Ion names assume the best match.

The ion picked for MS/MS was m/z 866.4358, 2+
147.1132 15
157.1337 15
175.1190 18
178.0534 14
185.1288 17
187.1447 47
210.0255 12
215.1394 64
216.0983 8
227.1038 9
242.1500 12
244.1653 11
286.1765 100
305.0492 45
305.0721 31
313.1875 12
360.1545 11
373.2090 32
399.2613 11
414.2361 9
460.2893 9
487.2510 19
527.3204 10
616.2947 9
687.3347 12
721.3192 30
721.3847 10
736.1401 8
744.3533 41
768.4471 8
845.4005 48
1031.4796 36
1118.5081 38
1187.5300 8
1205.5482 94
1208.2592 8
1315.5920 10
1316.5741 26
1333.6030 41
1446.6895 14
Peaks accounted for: y1 +K (147.1132), y3 +PE (373.2090), y4 +N (487.2510), y5 +E (616.2947), y6 +A (687.3347), y7 +G (744.3533), y8 +T (845.4005), y9 +W (1031.4796), y10 +S (1118.5081), y11 +S (1205.5482), y12 +Q (1333.6030), y13 +L (1446.6895), b2 +TL (215.1394), b3 +A (286.1765), b4 +L (399.2613), b5 +Q (527.3204), y11-H2O (1187.5300), y12-H2O (1315.5920), y12-NH3 (1316.5741), a2 (187.1447), internal-LA-CO (157.1337), internal-LA (185.1288), internal-QS (216.0983), internal-PE (227.1038), internal-LQ (242.1500), internal-ALQ (313.1875)
Rank 1: TLALQSSWTGAENPEK (prob. 0.99)
Modified residues: none
Formula: C75H118N20O27
Explained intensity: 77%
Cleavages seen: 13 of 15
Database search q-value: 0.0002
Protein: Peptidase inhibitor 16 (Pi16, Q9ET66)
Protein's organism: Mus musculus
Measured neutral mass: 1730.857 Da
Residues the ladder does not order: T1-L2, P14-E15

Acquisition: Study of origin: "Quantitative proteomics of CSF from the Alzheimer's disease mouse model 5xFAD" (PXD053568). The sample was sourced from Mus musculus. The sample: material: cerebrospinal fluid. The proteins had been digested by trypsin. MS/MS on Q Exactive HF, fragmentation by HCD.